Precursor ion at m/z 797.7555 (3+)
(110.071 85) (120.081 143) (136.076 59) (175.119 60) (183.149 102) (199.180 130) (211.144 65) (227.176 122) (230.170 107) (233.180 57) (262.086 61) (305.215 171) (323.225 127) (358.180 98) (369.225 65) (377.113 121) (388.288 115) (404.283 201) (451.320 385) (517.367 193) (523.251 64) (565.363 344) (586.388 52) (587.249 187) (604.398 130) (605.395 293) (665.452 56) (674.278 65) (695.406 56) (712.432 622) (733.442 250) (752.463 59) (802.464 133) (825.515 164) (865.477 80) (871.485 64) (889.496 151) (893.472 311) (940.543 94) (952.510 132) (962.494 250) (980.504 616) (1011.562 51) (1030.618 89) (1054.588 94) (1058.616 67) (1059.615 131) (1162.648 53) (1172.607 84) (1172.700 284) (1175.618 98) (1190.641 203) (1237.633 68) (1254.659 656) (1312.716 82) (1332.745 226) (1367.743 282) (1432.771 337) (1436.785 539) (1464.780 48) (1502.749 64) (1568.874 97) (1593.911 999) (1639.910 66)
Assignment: [+304.2071]-VLSEC[+57.0215]SPLM[+15.9949]NDIFNK[+304.2071], secure
Modifications: a TMTpro tag on the N-terminus, carbamidomethylation on C5, oxidation on M9 and a TMTpro tag on K15; Elemental formula: C92[13C]14H173N21[15N]4O32S2; Explained intensity: 45%; Observed mass: 2390.245 Da; Order not fixed by the main ion series: P7-L8
Peaks accounted for: y(1)+ at 451.320, y(2)+ at 565.363, y(3)+ at 712.432, y(4)+ at 825.515, y(5)+ at 940.543, y(6)+ at 1054.588, b(1)+ at 404.283, b(2)+ at 517.367, b(3)+ at 604.398, b(4)+ at 733.442, b(5)+ at 893.472, b(6)+ at 980.504, b(8)+ at 1190.641, y(3)-NH3+ at 695.406, b(3)-H2O+ at 586.388, b(6)-H2O+ at 962.494, b(11)-CH4SO+ at 1502.749, a(5)+ at 865.477, a(6)+ at 952.510, a(8)+ at 1162.648, internal-PLM[+15.9949] at 358.180, internal-SEC[+57.0215] at 377.113, internal-PLM[+15.9949]ND at 587.249, F immonium at 120.081, cleaved tag at 305.215

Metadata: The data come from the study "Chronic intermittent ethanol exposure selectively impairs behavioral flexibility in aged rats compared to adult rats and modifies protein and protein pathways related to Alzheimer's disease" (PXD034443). Organism(s): Rattus norvegicus. Experimental condition: material: hippocampus; time: aged (70 weeks old at start); tmt mix: ethanol gavage and water gavage rats; fraction: 7. The proteins had been digested by trypsin. Spectrometer: Q Exactive HF.